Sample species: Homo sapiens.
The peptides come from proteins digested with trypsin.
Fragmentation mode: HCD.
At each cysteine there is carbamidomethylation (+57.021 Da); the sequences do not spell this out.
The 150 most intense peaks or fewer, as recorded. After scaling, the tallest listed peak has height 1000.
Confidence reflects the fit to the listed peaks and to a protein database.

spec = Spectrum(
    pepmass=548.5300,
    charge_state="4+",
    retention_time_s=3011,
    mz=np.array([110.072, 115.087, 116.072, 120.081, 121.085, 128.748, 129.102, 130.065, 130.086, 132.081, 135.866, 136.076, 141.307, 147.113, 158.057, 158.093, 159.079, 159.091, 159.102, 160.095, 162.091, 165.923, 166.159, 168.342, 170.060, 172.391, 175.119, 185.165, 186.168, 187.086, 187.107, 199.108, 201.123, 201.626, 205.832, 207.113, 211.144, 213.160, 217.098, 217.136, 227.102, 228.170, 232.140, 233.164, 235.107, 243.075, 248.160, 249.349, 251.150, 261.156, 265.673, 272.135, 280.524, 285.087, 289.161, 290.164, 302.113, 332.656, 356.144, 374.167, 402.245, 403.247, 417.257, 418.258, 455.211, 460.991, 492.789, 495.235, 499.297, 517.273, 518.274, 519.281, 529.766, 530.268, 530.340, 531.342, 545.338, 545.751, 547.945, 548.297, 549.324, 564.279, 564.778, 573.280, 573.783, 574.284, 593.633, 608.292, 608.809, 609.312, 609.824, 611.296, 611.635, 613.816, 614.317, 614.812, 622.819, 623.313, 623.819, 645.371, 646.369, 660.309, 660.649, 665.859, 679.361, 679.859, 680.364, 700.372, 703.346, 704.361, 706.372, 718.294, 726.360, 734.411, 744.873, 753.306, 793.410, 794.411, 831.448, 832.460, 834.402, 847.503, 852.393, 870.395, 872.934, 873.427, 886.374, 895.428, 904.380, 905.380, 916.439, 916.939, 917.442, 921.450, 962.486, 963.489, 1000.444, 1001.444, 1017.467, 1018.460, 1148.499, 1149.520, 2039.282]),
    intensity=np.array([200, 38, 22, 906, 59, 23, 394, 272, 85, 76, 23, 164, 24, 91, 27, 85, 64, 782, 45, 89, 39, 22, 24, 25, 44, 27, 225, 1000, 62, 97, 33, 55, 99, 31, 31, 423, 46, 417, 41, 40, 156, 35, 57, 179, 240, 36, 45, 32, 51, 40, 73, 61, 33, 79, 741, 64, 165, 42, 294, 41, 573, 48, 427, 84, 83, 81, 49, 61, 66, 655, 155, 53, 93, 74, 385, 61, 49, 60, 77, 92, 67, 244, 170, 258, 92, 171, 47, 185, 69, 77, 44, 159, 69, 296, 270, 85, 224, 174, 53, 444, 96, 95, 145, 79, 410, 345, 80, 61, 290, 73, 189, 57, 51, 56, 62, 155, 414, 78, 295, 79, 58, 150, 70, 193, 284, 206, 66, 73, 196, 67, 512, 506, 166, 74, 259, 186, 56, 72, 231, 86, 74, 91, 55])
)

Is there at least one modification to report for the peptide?
The answer is no.

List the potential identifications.
VLFSGSSDHSVIMWDIGGRK
Conf.: 99%
Could also be: nothing close

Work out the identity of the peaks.
185.165 is a(2)+ | 120.081 is immonium F | 159.091 is immonium W | 916.439 is b(17)++ | 916.939 is b(17)++ iso1 | 645.371 is y(6)+ | 417.257 is y(4)+ | 213.160 is b(2)+ | 129.102 is y(1)-H2O+ | 530.340 is y(5)+ | 831.448 is y(7)+ | 872.934 is y(16)++ | 962.486 is y(8)+ | 1017.467 is b(10)+ | 622.819 is y(11)-NH3++ | 110.072 is immonium H | 963.489 is y(8)+ iso1 | 917.442 is b(17)++ iso2 | 611.296 is y(17)+++ | 646.369 is y(6)+ iso1 | 147.113 is y(1)+ | 160.095 is immonium W iso1 | 130.086 is y(1)-NH3+ | 418.258 is y(4)+ iso1 | 265.673 is y(5)++ | 611.635 is y(17)+++ iso1 | 186.168 is a(2)+ iso1 | 531.342 is y(5)+ iso1 | 121.085 is immonium F iso1

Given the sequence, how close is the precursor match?
Compared with the calculated m/z (548.5296), the error amounts to +0.8 ppm.